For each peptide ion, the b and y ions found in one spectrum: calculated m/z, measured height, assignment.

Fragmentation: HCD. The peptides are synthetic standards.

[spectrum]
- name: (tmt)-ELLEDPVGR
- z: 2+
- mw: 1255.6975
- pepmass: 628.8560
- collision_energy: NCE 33
|| mz || I || annotation ||
|| 175.1190 || 5 || y1 ||
|| 232.1404 || 1 || y2 ||
|| 359.2128 || 8 || b1 ||
|| 428.2616 || 100 || y4 ||
|| 472.2969 || 7 || b2 ||
|| 543.2885 || 3 || y5 ||
|| 585.3809 || 6 || b3 ||
|| 672.3311 || 1 || y6 ||
|| 714.4235 || 6 || b4 ||
|| 785.4152 || 2 || y7 ||
|| 829.4504 || 64 || b5 ||
|| 898.4993 || 3 || y8 ||
|| 1025.5717 || 2 || b7 ||
|| 1082.5931 || 1 || b8 ||

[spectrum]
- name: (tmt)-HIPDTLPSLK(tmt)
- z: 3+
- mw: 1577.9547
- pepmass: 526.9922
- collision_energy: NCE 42
|| mz || I || annotation ||
|| 240.6602 || 1 || b2^2+ ||
|| 289.1866 || 2 || b3^2+ ||
|| 337.2259 || 13 || y4^2+ ||
|| 346.7001 || 19 || b4^2+ ||
|| 367.2291 || 91 || b1 ||
|| 376.2757 || 41 || y1 ||
|| 397.2239 || 6 || b5^2+ ||
|| 480.3132 || 100 || b2 ||
|| 489.3598 || 32 || y2 ||
|| 576.3918 || 55 || y3 ||
|| 673.4446 || 59 || y4 ||
|| 692.3929 || 22 || b4 ||
|| 793.4406 || 10 || b5 ||
|| 906.5247 || 2 || b6 ||

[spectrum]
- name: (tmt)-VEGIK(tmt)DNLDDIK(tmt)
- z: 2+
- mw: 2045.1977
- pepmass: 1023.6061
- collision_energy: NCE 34
|| mz || I || annotation ||
|| 329.2386 || 24 || b1 ||
|| 376.2757 || 60 || y1 ||
|| 458.2812 || 28 || b2 ||
|| 489.3598 || 100 || y2 ||
|| 515.3027 || 22 || b3 ||
|| 550.8394 || 13 || b6^2+ ||
|| 604.3867 || 48 || y3 ||
|| 607.8609 || 3 || b7^2+ ||
|| 628.3867 || 14 || b4 ||
|| 709.9164 || 5 || y8^2+ ||
|| 719.4137 || 11 || y4 ||
|| 721.9164 || 14 || b9^2+ ||
|| 779.4299 || 30 || b10^2+ ||
|| 794.9692 || 19 || y10^2+ ||
|| 832.4977 || 6 || y5 ||
|| 835.9719 || 2 || b11^2+ ||
|| 859.4905 || 12 || y11^2+ ||
|| 946.5406 || 38 || y6 ||
|| 985.6447 || 14 || b5 ||
|| 1061.5676 || 12 || y7 ||
|| 1100.6716 || 54 || b6 ||
|| 1214.7145 || 14 || b7 ||
|| 1327.7986 || 9 || b8 ||
|| 1418.8256 || 9 || y8 ||
|| 1442.8256 || 34 || b9 ||
|| 1557.8524 || 53 || b10 ||
|| 1588.9310 || 11 || y10 ||
|| 1717.9736 || 5 || y11 ||

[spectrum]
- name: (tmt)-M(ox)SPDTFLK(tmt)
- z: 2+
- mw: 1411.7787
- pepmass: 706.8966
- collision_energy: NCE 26
|| mz || I || annotation ||
|| 376.2757 || 37 || y1 ||
|| 377.2056 || 35 || b1 ||
|| 464.2376 || 30 || b2 ||
|| 489.3598 || 17 || y2 ||
|| 636.4282 || 14 || y3 ||
|| 676.3173 || 71 || b4 ||
|| 737.4759 || 100 || y4 ||
|| 777.3651 || 6 || b5 ||
|| 852.5028 || 4 || y5 ||
|| 924.4334 || 8 || b6 ||
|| 949.5556 || 65 || y6 ||
|| 1036.5876 || 47 || y7 ||
|| 1037.5175 || 21 || b7 ||

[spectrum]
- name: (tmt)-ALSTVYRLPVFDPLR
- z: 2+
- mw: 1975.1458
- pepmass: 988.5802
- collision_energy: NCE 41
|| mz || I || annotation ||
|| 175.1190 || 38 || y1 ||
|| 288.2030 || 1 || y2 ||
|| 301.2073 || 10 || b1 ||
|| 385.2558 || 100 || y3 ||
|| 414.2914 || 9 || b2 ||
|| 501.3234 || 6 || b3 ||
|| 510.8056 || 1 || b7^2+ ||
|| 602.3711 || 9 || b4 ||
|| 701.4395 || 10 || b5 ||
|| 796.4559 || 10 || b12^2+ ||
|| 843.4723 || 3 || y7 ||
|| 864.5028 || 5 || b6 ||
|| 956.5564 || 2 || y8 ||
|| 1020.6039 || 4 || b7 ||
|| 1591.9045 || 7 || b12 ||

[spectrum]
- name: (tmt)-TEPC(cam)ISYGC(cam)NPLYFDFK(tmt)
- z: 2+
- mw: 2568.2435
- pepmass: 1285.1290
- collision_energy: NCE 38
|| mz || I || annotation ||
|| 331.2179 || 38 || b1 ||
|| 376.2757 || 40 || y1 ||
|| 460.2605 || 86 || b2 ||
|| 523.3442 || 100 || y2 ||
|| 557.3132 || 5 || b3 ||
|| 638.3711 || 24 || y3 ||
|| 717.3439 || 28 || b4 ||
|| 785.4395 || 25 || y4 ||
|| 830.4280 || 17 || b5 ||
|| 917.4600 || 16 || b6 ||
|| 948.5028 || 17 || y5 ||
|| 1061.5869 || 2 || y6 ||
|| 1080.5233 || 6 || b7 ||
|| 1137.5448 || 5 || b8 ||
|| 1158.6396 || 19 || y7 ||
|| 1272.6826 || 2 || y8 ||
|| 1297.5754 || 3 || b9 ||
|| 1411.6184 || 8 || b10 ||
|| 1489.7347 || 3 || y10 ||
|| 1621.7551 || 1 || b12 ||

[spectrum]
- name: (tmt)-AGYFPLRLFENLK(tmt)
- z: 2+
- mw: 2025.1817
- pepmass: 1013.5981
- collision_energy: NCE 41
|| mz || I || annotation ||
|| 301.2073 || 33 || b1 ||
|| 358.2288 || 47 || b2 ||
|| 376.2757 || 100 || y1 ||
|| 489.3598 || 31 || y2 ||
|| 521.2921 || 99 || b3 ||
|| 603.4027 || 20 || y3 ||
|| 668.3605 || 81 || b4 ||
|| 732.4453 || 14 || y4 ||
|| 765.4133 || 13 || b5 ||
|| 769.4219 || 14 || b11^2+ ||
|| 878.4974 || 17 || b6 ||
|| 879.5137 || 20 || y5 ||
|| 992.5978 || 23 || y6 ||
|| 1034.5985 || 9 || b7 ||

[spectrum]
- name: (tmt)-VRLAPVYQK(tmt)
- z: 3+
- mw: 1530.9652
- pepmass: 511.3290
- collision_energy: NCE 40
|| mz || I || annotation ||
|| 243.1735 || 39 || b2^2+ ||
|| 299.7155 || 9 || b3^2+ ||
|| 329.2386 || 9 || b1 ||
|| 334.2025 || 3 || y3^2+ ||
|| 335.2341 || 21 || b4^2+ ||
|| 376.2757 || 100 || y1 ||
|| 383.7605 || 53 || b5^2+ ||
|| 432.2631 || 3 || y5^2+ ||
|| 433.2947 || 28 || b6^2+ ||
|| 467.7816 || 2 || y6^2+ ||
|| 485.3397 || 8 || b2 ||
|| 504.3343 || 65 || y2 ||
|| 514.8264 || 14 || b7^2+ ||
|| 578.8557 || 8 || b8^2+ ||
|| 598.4238 || 4 || b3 ||
|| 602.3742 || 2 || y8^2+ ||
|| 667.3976 || 65 || y3 ||
|| 669.4609 || 9 || b4 ||
|| 766.4661 || 11 || y4 ||
|| 863.5188 || 16 || y5 ||
|| 865.5821 || 14 || b6 ||
|| 934.5559 || 3 || y6 ||
|| 1028.6454 || 6 || b7 ||
|| 1047.6400 || 3 || y7 ||
|| 1156.7040 || 3 || b8 ||

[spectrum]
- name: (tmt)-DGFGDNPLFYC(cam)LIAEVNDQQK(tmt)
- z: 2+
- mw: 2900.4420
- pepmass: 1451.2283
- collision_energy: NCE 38
|| mz || I || annotation ||
|| 345.1971 || 23 || b1 ||
|| 376.2757 || 47 || y1 ||
|| 402.2186 || 9 || b2 ||
|| 504.3343 || 10 || y2 ||
|| 549.2870 || 14 || b3 ||
|| 632.3929 || 33 || y3 ||
|| 721.3354 || 100 || b5 ||
|| 747.4199 || 17 || y4 ||
|| 835.3784 || 52 || b6 ||
|| 861.4628 || 21 || y5 ||
|| 932.4312 || 19 || b7 ||
|| 960.5312 || 17 || y6 ||
|| 1045.5151 || 24 || b8 ||
|| 1089.5737 || 12 || y7 ||
|| 1160.6108 || 22 || y8 ||
|| 1192.5836 || 16 || b9 ||
|| 1273.6949 || 11 || y9 ||

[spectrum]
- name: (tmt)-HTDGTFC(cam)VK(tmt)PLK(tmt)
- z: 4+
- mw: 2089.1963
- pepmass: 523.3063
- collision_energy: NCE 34
|| mz || I || annotation ||
|| 184.1182 || 2 || b1^2+ ||
|| 234.6420 || 2 || b2^2+ ||
|| 292.1555 || 14 || b3^2+ ||
|| 293.7099 || 16 || y3^2+ ||
|| 320.6662 || 17 || b4^2+ ||
|| 367.2291 || 16 || b1 ||
|| 371.1901 || 21 || b5^2+ ||
|| 376.2757 || 32 || y1 ||
|| 444.7243 || 6 || b6^2+ ||
|| 468.2768 || 6 || b2 ||
|| 472.3389 || 69 || y4^2+ ||
|| 489.3598 || 11 || y2 ||
|| 502.2709 || 3 || b9^3+ ||
|| 521.8730 || 52 || y5^2+ ||
|| 524.7396 || 4 || b7^2+ ||
|| 583.3038 || 13 || b3 ||
|| 586.4125 || 100 || y3 ||
|| 601.8884 || 83 || y6^2+ ||
|| 640.3252 || 14 || b4 ||
|| 675.4226 || 34 || y7^2+ ||
|| 725.9465 || 3 || y8^2+ ||
|| 741.3729 || 30 || b5 ||
|| 752.9028 || 14 || b9^2+ ||
|| 754.4572 || 9 || y9^2+ ||
|| 888.4413 || 12 || b6 ||
|| 1048.4719 || 3 || b7 ||